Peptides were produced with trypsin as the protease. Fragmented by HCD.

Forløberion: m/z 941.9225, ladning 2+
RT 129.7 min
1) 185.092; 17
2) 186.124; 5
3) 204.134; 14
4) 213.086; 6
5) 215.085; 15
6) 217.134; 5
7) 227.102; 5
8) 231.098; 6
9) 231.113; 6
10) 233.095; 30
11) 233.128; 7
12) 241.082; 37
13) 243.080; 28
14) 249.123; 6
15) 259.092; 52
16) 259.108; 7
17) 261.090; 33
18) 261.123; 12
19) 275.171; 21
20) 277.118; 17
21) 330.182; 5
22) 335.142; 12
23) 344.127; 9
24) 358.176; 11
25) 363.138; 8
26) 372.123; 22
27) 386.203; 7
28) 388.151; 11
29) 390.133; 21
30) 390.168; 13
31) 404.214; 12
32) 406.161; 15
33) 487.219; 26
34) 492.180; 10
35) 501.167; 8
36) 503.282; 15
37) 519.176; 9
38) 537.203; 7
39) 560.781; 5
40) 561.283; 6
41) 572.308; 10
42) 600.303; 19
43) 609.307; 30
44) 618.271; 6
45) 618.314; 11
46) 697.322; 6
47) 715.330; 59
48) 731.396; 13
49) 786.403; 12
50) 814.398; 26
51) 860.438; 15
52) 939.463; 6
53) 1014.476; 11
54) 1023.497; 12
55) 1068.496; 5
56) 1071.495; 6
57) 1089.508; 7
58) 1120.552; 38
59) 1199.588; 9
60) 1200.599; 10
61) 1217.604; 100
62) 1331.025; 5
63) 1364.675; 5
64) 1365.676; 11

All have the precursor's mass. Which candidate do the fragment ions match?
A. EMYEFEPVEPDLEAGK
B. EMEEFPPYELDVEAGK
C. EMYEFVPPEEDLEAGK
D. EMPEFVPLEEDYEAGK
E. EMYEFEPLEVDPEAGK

(B)
Number of matched b and y ions: 4 for A, 16 for B, 4 for C, 4 for D and 4 for E.

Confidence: secure, 99%
Fragment annotation:
204.134,y2
275.171,y3
404.214,y4
503.282,y5
618.314,y6
731.396,y7
860.438,y8
1023.497,y9
1120.552,y10
560.781,y10^2+
1217.604,y11
609.307,y11^2+
1364.675,y12
261.090,b2
390.133,b3
519.176,b4
186.124,y2-H2O
386.203,y4-H2O
600.303,y6-H2O
1199.588,y11-H2O
243.080,b2-H2O
372.123,b3-H2O
501.167,b4-H2O
233.095,a2
231.098,internal EE-CO
233.128,internal PY-CO
241.082,internal EE-H2O
249.123,internal EF-CO
259.092,internal EE
259.108,internal EF-H2O
261.123,internal PY
277.118,internal EF
358.176,internal PPY
388.151,internal EEF-H2O
390.168,internal PYE
406.161,internal EEF
487.219,internal PPYE
537.203,internal MEEF
715.330,internal PPYELD
561.283,y10^2+ iso1
1200.599,y11-H2O iso1